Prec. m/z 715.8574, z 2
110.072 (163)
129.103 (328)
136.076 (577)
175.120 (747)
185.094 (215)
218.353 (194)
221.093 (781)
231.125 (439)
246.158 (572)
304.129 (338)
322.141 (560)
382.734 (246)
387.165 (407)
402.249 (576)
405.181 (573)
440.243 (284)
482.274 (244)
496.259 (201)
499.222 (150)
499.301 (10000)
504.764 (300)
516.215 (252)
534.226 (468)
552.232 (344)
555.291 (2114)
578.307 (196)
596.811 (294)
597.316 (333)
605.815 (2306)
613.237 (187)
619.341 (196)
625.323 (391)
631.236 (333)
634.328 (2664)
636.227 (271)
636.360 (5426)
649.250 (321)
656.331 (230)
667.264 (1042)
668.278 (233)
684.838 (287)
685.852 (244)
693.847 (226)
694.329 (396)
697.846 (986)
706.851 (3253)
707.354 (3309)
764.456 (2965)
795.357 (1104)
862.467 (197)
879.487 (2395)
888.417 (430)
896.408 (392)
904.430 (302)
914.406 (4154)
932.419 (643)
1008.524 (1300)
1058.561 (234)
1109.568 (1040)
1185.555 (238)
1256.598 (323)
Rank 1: YGTTEDKHPGVAR
Estimated probability: 99%
PTMs: none | Molecular formula: C61H95N19O21 | Precursor error: +3.7 ppm | Matched intensity: 88% | Backbone bonds with an ion: 11 of 12 | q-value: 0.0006 | Precursor neutral mass: 1429.700 Da | Cleavage: one end was not made by the enzyme
Ions assigned:
ion	m/z
y1+	175.120
y2+	246.158
y4+	402.249
y5+	499.301
y6+	636.360
y7+	764.456
y7++	382.734
y8+	879.487
y8++	440.243
y9+	1008.524
y9++	504.764
y10+	1109.568
y10++	555.291
y11++	605.815
y12++	634.328
b2+	221.093
b3+	322.141
b5+	552.232
b6+	667.264
b7+	795.357
b8+	932.419
b11+	1185.555
b12+	1256.598
y5-NH3+	482.274
y6-NH3+	619.341
y8-NH3+	862.467
y9-NH3++	496.259
y11-H2O++	596.811
y12-H2O++	625.323
b3-H2O+	304.129
b4-H2O+	405.181
b5-H2O+	534.226
b6-H2O+	649.250
b8-H2O+	914.406
prec-H2O++	706.851
prec-NH3++	707.354
immonium H	110.072
immonium Y	136.076
y11-H2O++ isotope	597.316

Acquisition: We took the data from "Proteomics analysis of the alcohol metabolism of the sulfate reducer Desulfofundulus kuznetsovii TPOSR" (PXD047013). In terms of species, the sample is from Desulfofundulus sp. TPOSR. Sample details: strain: TPOSR (DSM 110707); genome: GCF_011393055.1; material: cells; treatment: lactate (20 mM) as electron donor; time: mid-exponential phase. The digesting enzyme was trypsin. Acquisition: HCD on Orbitrap Exploris 480.